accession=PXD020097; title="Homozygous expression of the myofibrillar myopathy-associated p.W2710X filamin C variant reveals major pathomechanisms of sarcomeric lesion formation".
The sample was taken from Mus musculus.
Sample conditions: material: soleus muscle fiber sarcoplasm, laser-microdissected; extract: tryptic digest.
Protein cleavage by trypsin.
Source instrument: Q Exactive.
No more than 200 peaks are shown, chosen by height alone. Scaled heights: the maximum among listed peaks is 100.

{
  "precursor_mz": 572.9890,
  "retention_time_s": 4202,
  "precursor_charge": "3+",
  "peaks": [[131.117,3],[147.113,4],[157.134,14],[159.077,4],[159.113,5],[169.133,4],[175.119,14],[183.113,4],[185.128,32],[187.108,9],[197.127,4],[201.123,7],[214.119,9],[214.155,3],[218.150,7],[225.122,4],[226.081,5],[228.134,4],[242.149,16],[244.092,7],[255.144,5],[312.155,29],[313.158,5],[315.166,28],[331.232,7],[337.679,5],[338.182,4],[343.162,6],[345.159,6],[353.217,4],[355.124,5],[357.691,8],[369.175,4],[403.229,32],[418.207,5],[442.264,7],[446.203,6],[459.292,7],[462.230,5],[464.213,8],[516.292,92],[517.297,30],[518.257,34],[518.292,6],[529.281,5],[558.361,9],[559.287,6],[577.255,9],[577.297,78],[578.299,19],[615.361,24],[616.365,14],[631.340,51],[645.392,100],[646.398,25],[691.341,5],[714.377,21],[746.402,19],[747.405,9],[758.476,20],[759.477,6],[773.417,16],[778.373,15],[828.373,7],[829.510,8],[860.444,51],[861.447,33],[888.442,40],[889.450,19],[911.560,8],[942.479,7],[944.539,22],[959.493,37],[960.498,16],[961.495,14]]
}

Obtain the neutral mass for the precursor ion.
That works out to 1715.945 Da: (m/z − 1.00728) × 3.

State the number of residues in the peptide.
The peptide is 16 residues long.

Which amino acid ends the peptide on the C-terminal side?
Lysine, K.

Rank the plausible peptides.
KGYDLPVDAISVQLAK
Confidence: 99%
Other contenders: none

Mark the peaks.
- 147.11: y1 +K
- 218.15: y2 +A
- 331.23: y3 +L
- 459.29: y4 +Q
- 558.36: y5 +V
- 645.39: y6 +S
- 758.48: y7 +I
- 829.51: y8 +A
- 944.54: y9 +D
- 464.21: b4
- 577.30: b5 +L
- 337.68: b6++ +P
- 773.42: b7 +V
- 888.44: b8 +D
- 201.12: y2-NH3
- 442.26: y4-NH3
- 446.20: b4-H2O
- 559.29: b5-H2O
- 860.44: a8
- 312.16: int PVD
- 315.17: int SVQ
- 313.16: int PVD iso1
- 338.18: b6++ iso1
- 578.30: b5 iso1
- 646.40: y6 iso1
- 759.48: y7 iso1
- 861.45: a8 iso1
- 889.45: b8 iso1

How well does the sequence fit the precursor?
The computed m/z is 572.9892; the error is therefore -0.4 ppm.

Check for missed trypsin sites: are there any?
1: after K1.